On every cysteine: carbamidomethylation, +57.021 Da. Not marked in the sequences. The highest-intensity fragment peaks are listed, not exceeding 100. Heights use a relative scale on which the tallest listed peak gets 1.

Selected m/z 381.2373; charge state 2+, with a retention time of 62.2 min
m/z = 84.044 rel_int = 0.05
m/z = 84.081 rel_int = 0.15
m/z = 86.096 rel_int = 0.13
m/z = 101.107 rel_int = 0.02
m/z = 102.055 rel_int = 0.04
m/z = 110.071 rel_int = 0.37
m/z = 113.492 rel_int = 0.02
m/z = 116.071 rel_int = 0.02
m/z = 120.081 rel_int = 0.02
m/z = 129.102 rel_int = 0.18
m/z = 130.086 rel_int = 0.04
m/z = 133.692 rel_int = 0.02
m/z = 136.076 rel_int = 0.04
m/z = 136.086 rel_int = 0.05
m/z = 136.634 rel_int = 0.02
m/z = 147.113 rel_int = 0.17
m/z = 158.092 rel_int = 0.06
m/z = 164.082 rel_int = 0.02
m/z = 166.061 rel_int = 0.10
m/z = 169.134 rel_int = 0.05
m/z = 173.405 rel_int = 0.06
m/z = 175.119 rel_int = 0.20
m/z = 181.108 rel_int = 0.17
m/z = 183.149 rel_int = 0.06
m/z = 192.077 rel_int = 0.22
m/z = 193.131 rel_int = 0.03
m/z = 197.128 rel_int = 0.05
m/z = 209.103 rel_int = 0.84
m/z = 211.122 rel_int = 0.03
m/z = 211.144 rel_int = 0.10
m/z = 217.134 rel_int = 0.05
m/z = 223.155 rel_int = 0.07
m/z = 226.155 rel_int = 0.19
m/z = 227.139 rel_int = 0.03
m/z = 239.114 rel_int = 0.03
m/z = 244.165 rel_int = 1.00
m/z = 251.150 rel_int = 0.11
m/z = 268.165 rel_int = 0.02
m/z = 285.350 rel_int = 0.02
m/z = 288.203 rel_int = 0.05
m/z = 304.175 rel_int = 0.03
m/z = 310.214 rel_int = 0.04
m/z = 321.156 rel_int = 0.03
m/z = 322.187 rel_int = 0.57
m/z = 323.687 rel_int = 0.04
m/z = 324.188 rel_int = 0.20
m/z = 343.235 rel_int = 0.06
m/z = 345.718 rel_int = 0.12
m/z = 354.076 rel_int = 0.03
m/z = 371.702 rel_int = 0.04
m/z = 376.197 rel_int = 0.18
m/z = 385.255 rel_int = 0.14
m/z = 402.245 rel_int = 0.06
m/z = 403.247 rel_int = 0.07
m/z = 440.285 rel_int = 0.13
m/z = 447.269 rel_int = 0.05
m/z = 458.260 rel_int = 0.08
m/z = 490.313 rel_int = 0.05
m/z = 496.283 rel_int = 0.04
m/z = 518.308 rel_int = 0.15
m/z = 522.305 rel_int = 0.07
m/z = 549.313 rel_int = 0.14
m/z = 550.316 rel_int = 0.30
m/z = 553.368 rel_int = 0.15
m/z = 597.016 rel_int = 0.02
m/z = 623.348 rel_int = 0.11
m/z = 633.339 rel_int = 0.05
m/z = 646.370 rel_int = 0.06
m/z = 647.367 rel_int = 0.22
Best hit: AHLPVPK - confident, 99%
Modifications: none
Elemental formula: C36H60N10O8
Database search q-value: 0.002
Organism: Ferrimicrobium acidiphilum
Cleavage: one end was not made by the enzyme
Residues the ladder does not order: none
Identified fragments: 84.081 imm(K-NH3) | 86.096 imm(L/I) | 101.107 imm(K) | 110.071 imm(H) | 129.102 y1-H2O | 130.086 y1-NH3 | 147.113 y1 | 169.134 internal-PV-CO | 181.108 a2 | 183.149 internal-LP-CO | 197.128 internal-PV | 209.103 b2 | 211.144 internal-LP | 223.155 internal-HL-CO | 226.155 y2-H2O | 227.139 y2-NH3 | 244.165 y2 | 251.150 internal-HL | 304.175 b3-H2O | 310.214 internal-LPV | 322.187 b3 | 343.235 y3 | 345.718 y6++ | 440.285 y4 | 447.269 internal-HLPV | 490.313 a5 | 518.308 b5 | 553.368 y5

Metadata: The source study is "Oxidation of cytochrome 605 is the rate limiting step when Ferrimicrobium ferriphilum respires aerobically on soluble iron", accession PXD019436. The sample derives from Ferrimicrobium acidiphilum DSM 19497. Sample conditions: strain: DSM 19497; material: cells. The protease here was trypsin. Spectra from Orbitrap Fusion, fragmentation method HCD.